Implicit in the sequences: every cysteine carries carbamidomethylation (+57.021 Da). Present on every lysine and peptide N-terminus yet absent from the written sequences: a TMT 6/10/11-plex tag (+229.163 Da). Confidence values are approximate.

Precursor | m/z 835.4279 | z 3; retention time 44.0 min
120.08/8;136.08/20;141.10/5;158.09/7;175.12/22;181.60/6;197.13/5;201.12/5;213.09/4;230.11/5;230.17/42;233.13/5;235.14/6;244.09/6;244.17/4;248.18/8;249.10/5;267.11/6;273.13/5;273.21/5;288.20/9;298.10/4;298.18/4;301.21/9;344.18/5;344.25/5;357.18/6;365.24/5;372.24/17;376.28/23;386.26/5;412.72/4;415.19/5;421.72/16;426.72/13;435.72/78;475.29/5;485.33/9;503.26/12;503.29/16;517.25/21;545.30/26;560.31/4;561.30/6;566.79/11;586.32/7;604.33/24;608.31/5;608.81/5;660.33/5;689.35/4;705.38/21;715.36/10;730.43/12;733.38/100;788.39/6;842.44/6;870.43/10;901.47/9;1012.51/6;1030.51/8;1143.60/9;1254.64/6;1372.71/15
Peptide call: AAMTEHYVTQLELQDLQER
Reliability: confident
Could also be: none found
Monoisotopic mass: 2503.2580 Da
Precursor error: +1.6 ppm
Share of listed intensity explained: 77%
Protein's organism: Rattus norvegicus
Order not shown by the fragments: T9-Q10, L16-E18
Annotated peaks: 175.12 (y1); 545.30 (y4); 660.33 (y5); 788.39 (y6); 901.47 (y7); 1030.51 (y8); 1143.60 (y9); 1372.71 (y11); 301.21 (b1); 372.24 (b2); 503.29 (b3); 604.33 (b4); 733.38 (b5); 870.43 (b6); 435.72 (b6++); 517.25 (b7++); 566.79 (b8++); 158.09 (y1-NH3); 415.19 (y3-NH3); 1012.51 (y8-H2O); 1254.64 (y10-NH3); 586.32 (b4-H2O); 715.36 (b5-H2O); 426.72 (b6-H2O++); 608.31 (b9-H2O++); 273.21 (a1); 344.25 (a2); 475.29 (a3); 705.38 (a5); 842.44 (a6); 201.12 (int. VT); 230.11 (int. TQ); 244.09 (int. QD); 249.10 (int. EH-H2O); 267.11 (int. EH); 357.18 (int. LQD); 136.08 (Imm-Y); 230.17 (whole tag); 608.81 (b9-H2O++ isotope)

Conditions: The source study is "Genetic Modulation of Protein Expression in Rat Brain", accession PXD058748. The sample derives from Rattus norvegicus. Experimental condition: material: whole brain. Digestion protease: trypsin. The measurements used Orbitrap Fusion as the mass spectrometer and HCD for fragmentation.